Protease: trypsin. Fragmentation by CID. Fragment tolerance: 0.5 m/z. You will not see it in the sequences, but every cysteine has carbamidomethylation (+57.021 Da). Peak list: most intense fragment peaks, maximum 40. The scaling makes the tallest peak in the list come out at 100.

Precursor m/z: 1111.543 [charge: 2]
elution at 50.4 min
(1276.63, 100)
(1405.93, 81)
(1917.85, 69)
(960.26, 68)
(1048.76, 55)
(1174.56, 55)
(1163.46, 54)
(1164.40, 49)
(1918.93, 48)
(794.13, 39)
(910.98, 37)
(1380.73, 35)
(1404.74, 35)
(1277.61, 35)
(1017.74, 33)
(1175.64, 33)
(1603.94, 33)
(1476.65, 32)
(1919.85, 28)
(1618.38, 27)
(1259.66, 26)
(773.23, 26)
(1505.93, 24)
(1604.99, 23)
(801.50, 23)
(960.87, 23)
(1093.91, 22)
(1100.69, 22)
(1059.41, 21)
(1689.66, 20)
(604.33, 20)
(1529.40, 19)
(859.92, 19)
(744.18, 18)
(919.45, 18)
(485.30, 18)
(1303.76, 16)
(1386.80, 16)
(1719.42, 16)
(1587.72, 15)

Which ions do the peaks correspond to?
[(604.33, "y(6)"), (919.45, "y(9) +AMI"), (1048.76, "y(10) +E"), (1163.46, "y(11) +D"), (1276.63, "y(12) +I"), (1404.74, "y(13) +K"), (1603.94, "y(15) +QA"), (859.92, "y(16)^2 +D"), (1918.93, "y(18) +VT"), (960.26, "y(18)^2"), (1017.74, "y(19)^2 +D"), (1059.41, "b(10)"), (1174.56, "b(11) +D"), (1303.76, "b(12) +E"), (1689.66, "b(16)"), (1917.85, "b(18) +LD"), (1259.66, "y(12)-NH3"), (1386.80, "y(13)-H2O"), (1164.40, "y(11) 13C"), (1175.64, "b(11) 13C"), (1277.61, "y(12) 13C"), (1604.99, "y(15) 13C"), (1919.85, "y(18) 13C")]

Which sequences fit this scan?
GMDVTDQAKIDEAMIALDGTK, 99%

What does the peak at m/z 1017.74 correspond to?
The ion y(19)^2 gives the peak at m/z 1017.74; it corresponds to the last 19 residues (DVTDQAKIDEAMIALDGTK), charge 2+.

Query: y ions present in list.
y6, y9, y10, y11, y12, y13, y15, y16, y18 and y19.

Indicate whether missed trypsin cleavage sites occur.
Yes: after K9 (1 in all).

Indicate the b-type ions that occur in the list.
b10, b11, b12, b16 and b18.